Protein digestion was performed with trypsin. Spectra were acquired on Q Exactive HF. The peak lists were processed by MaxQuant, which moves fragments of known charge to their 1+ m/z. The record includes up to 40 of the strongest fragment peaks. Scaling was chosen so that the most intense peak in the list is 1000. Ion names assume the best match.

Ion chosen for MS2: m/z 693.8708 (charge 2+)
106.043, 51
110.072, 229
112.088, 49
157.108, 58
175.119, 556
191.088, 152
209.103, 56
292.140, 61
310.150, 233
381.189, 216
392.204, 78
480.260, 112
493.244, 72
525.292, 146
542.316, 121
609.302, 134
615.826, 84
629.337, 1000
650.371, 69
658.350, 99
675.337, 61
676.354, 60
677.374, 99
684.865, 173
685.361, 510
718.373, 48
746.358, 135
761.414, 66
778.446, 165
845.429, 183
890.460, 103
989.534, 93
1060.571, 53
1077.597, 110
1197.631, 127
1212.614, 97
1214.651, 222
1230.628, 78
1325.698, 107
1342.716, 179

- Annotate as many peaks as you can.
  110.072 imm(H); 112.088 imm(R-NH3); 157.108 y1-H2O+; 175.119 y1+; 209.103 int(HA); 292.140 b3-H2O+; 310.150 b3+; 381.189 b4+; 480.260 b5+; 525.292 y4-NH3+; 542.316 y4+; 609.302 b6+; 658.350 y11++; 684.865 prec-H2O++; 685.361 prec-NH3++; 746.358 b7+; 761.414 y6-NH3+; 778.446 y6+; 845.429 b8+; 890.460 y7-NH3+; 989.534 y8-NH3+; 1060.571 y9-NH3+; 1077.597 y9+; 1197.631 y10-NH3+; 1212.614 b11+; 1214.651 y10+

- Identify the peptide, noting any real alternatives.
  ATHAVEHVPNRR
Conf.: almost certain

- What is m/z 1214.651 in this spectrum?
  For m/z 1214.651, the assignment is y10+: the last 10 residues (HAVEHVPNRR), charge 1+.